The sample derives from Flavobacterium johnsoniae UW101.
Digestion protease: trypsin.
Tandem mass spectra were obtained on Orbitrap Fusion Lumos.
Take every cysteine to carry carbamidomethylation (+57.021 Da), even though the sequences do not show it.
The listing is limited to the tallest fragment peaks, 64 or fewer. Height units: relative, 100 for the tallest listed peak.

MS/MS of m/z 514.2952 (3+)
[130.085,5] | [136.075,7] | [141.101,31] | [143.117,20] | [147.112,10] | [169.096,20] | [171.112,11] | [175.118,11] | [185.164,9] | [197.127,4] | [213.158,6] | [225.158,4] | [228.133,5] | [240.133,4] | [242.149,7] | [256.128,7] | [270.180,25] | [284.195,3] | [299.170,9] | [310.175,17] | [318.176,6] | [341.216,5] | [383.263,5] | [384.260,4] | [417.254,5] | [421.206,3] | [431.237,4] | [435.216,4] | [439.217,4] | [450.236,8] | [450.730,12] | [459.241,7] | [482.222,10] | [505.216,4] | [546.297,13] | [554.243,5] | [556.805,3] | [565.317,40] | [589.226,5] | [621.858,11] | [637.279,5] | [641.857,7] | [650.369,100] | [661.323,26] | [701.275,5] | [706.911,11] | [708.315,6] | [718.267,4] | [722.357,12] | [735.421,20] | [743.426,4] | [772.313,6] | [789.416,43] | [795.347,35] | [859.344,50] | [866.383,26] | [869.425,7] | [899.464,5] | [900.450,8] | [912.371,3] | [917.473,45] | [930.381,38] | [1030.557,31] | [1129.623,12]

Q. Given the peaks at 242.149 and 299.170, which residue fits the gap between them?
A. The peaks are 57.021 apart, matching glycine (G) with residue mass 57.021.

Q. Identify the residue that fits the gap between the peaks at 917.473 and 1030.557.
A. The gap equals 113.084 and corresponds to leucine or isoleucine (L/I), which has a residue mass of 113.084.

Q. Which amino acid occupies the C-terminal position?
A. R, arginine.

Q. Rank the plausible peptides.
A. AGIGIVIQKDENKR (prob. 0.99)

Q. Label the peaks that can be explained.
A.
y1 175.118
y3 417.254
y4 546.297
y5 661.323
y6 789.416
y7 917.473
y7++ 459.241
y8 1030.557
y9 1129.623
y9++ 565.317
y10++ 621.858
y11++ 650.369
y12++ 706.911
y13++ 735.421
b3 242.149
b4 299.170
y7-H2O 899.464
y7-NH3 900.450
y7-H2O++ 450.236
y7-NH3++ 450.730
y9-NH3++ 556.805
y11-NH3++ 641.857
internal GI-CO 143.117
internal GI 171.112
internal IV-CO 185.164
internal IV 213.158
internal GIG 228.133
internal GIV 270.180
internal IGI 284.195
internal VIQ 341.216
internal IGIV 383.263

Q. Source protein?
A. GCN5-related N-acetyltransferase (Fjoh_0017, A5FP08), residues 91 to 104.

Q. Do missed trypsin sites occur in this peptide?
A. After K9 and K13; 2 in total.

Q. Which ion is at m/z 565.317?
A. The m/z 565.317 peak is y9++, meaning the last 9 residues (VIQKDENKR), charge 2+.

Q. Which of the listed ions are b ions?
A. b3 and b4.